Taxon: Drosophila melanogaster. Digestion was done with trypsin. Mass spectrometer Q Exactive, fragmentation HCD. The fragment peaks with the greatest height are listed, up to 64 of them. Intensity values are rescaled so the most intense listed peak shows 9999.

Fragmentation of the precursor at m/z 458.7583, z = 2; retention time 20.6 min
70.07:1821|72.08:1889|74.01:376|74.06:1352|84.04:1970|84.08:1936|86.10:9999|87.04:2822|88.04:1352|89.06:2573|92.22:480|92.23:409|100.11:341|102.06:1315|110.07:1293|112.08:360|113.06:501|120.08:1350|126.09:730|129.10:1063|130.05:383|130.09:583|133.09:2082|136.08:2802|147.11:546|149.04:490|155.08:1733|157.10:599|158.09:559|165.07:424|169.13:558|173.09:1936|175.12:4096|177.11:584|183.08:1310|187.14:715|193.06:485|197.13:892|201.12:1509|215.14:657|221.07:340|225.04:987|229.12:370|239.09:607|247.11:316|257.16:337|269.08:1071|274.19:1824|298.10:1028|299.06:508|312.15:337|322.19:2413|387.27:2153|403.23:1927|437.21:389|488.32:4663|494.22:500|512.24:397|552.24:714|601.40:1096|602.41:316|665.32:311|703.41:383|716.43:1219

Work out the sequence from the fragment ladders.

For the precursor at m/z 458.7583 in charge state 2+, the neutral mass is 915.502 Da.

y series, C-terminal end first, starting from the mass of water plus a proton (19.018):
y1 175.12: +156.10 = R
y2 274.19: +99.07 = V
y3 387.27: +113.08 = L/I
y4 488.32: +101.05 = T
y5 601.40: +113.08 = L/I
y6 716.43: +115.03 = D
The last y ion falls 200.08 short of MH+, which corresponds to a gap, perhaps A + E, or C + P

So far the sequence reads [200.08 Da]DLTLVR, with masses in place of the unread parts. Any L could be I.

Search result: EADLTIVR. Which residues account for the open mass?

200.08 Da is EA, whose residues add up to 200.080.
Calculated mass 915.503 Da; observed 915.502 Da.

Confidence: high
Marked peaks:
72.08 V immonium
74.06 T immonium
84.04 E-H2O immonium
86.10 L/I immonium
88.04 D immonium
102.06 a1
158.09 y1-NH3
173.09 a2
175.12 y1
183.08 b2-H2O
187.14 internal LT-CO
197.13 internal LT-H2O
201.12 internal DL-CO
215.14 internal LT
229.12 internal DL
257.16 y2-NH3
274.19 y2
298.10 b3-H2O
387.27 y3
488.32 y4
512.24 b5-H2O
601.40 y5
716.43 y6